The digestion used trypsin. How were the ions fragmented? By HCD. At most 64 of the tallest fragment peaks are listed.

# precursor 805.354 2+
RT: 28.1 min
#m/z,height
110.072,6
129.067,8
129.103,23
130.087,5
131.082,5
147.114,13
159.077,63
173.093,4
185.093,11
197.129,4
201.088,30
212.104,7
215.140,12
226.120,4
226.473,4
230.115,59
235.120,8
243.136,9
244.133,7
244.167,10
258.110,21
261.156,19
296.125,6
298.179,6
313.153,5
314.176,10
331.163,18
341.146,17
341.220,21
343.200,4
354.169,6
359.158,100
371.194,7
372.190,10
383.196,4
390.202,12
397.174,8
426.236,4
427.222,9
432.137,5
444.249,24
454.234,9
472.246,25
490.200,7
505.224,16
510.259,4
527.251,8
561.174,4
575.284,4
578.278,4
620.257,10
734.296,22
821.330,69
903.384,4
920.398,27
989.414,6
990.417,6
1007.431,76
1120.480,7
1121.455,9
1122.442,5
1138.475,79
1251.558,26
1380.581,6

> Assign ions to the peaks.
b4+ = 359.158 | y10+ = 1138.475 | y9+ = 1007.431 | y7+ = 821.330 | b2+ = 159.077 | b3+ = 230.115 | internal-AE = 201.088 | y8+ = 920.398 | y11+ = 1251.558 | b5+ = 472.246 | a5+ = 444.249 | y1-H2O+ = 129.103 | y6+ = 734.296 | internal-GAE = 258.110 | y2+ = 261.156 | a4+ = 331.163 | b4-H2O+ = 341.146 | y4+ = 505.224 | y1+ = 147.114 | y3+ = 390.202 | internal-EI-CO = 215.140 | y3-H2O+ = 372.190 | y5+ = 620.257 | internal-EI = 243.136 | y10-NH3+ = 1121.455 | b5-H2O+ = 454.234 | internal-GA = 129.067 | b3-H2O+ = 212.104 | internal-GAEI = 371.194 | y2-NH3+ = 244.133 | y9-NH3+ = 990.417 | y9-H2O+ = 989.414 | internal-SNDD = 432.137 | a2+ = 131.082 | y1-NH3+ = 130.087 | y8-NH3+ = 903.384 | internal-AE-CO = 173.093

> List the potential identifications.
TGAEIMSVSNDDENK (almost certain, 99%)

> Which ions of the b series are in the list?
b2, b3, b4 and b5.

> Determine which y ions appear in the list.
y1, y2, y3, y4, y5, y6, y7, y8, y9, y10 and y11.

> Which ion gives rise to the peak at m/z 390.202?
That peak, m/z 390.202, is y3+: the last 3 residues (ENK), charge 1+.